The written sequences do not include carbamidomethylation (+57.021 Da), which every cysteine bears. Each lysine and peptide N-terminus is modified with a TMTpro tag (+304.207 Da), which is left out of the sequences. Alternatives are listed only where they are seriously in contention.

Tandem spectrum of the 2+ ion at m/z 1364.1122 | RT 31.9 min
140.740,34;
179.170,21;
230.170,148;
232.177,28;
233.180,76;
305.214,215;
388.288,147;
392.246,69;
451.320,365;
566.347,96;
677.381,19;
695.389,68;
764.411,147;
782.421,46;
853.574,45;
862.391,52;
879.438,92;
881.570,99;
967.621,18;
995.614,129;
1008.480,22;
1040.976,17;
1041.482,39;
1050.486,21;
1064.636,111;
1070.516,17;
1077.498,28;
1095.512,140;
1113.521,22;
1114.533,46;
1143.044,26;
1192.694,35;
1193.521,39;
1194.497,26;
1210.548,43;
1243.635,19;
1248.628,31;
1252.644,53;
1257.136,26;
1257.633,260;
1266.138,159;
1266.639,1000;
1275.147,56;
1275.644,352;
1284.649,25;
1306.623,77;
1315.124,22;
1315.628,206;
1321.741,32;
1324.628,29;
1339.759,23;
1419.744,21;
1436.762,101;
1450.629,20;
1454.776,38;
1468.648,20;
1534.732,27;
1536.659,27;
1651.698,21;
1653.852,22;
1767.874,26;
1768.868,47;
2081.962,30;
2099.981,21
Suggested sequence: SGKNS(ph)QEDSEDS(ph)EDK 99%
PTMs: phosphorylation on S5 and phosphorylation on S12 | Error: -1.6 ppm | Organism: Homo sapiens | Precursor neutral mass: 2726.210 Da | Order taken from the database: G2-K3, S5-D8, S9-D11
Peak labels:
| m/z | ion |
|---|---|
| 451.320 | y1 |
| 566.347 | y2 |
| 695.389 | y3 |
| 862.391 | y4 |
| 392.246 | b1 |
| 881.570 | b3 |
| 995.614 | b4 |
| 1534.732 | b8 |
| 677.381 | y3-H2O |
| 764.411 | y4-H3PO4 |
| 879.438 | y5-H3PO4 |
| 1008.480 | y6-H3PO4 |
| 1095.512 | y7-H3PO4 |
| 1210.548 | y8-H3PO4 |
| 1064.636 | b5-H3PO4 |
| 1192.694 | b6-H3PO4 |
| 1321.741 | b7-H3PO4 |
| 1436.762 | b8-H3PO4 |
| 1767.874 | b11-H3PO4 |
| 853.574 | a3 |
| 967.621 | a4 |
| 1315.124 | prec-H3PO4^2+ |
| 305.214 | intact tag |
| 1768.868 | b11-H3PO4 iso1 |

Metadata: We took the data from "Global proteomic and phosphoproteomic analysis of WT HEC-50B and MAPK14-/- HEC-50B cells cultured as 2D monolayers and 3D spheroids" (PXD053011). Biological source: Homo sapiens. Proteins were subjected to digestion with trypsin. Fragmentation: HCD; instrument: Orbitrap Exploris 480.